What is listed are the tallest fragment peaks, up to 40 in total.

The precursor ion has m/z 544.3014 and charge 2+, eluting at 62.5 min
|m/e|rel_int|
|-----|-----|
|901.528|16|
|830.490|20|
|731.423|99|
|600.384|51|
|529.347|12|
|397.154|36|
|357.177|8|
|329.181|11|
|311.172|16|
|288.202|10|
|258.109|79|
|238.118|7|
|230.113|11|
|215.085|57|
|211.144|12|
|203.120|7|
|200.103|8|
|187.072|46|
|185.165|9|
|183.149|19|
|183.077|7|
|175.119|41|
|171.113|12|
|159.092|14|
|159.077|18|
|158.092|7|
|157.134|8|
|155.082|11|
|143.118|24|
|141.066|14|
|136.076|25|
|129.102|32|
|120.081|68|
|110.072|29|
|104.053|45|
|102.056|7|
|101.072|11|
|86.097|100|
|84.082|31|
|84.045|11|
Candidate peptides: {"ADAVMAQLLR": "toss-up, 50%", "ADAVMAQLIR": "toss-up, 50%"}
Mass alone cannot separate the I and L versions.
Precursor neutral mass: 1086.588 Da
Interpreted peaks (top candidate):
- 84.045: immonium Q-NH3
- 86.097: immonium L/I
- 101.072: immonium Q
- 104.053: immonium M
- 143.118: int(AV-CO)
- 158.092: y1-NH3
- 159.077: a2
- 171.113: int(AV)
- 175.119: y1
- 187.072: b2
- 200.103: int(AQ)
- 230.113: a3
- 258.109: b3
- 288.202: y2
- 329.181: a4
- 357.177: b4
- 529.347: y4
- 600.384: y5
- 731.423: y6
- 830.490: y7
- 901.528: y8

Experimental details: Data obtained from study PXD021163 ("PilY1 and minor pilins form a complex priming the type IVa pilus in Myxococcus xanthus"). The sample originates from Myxococcus xanthus DK 1622. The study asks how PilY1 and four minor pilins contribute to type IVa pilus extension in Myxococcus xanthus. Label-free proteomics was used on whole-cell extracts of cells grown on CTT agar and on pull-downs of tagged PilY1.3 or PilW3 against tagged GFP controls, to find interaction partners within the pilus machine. Experimental condition: strain: DK1622 derivative. Digested with trypsin. Spectrometer: Q Exactive.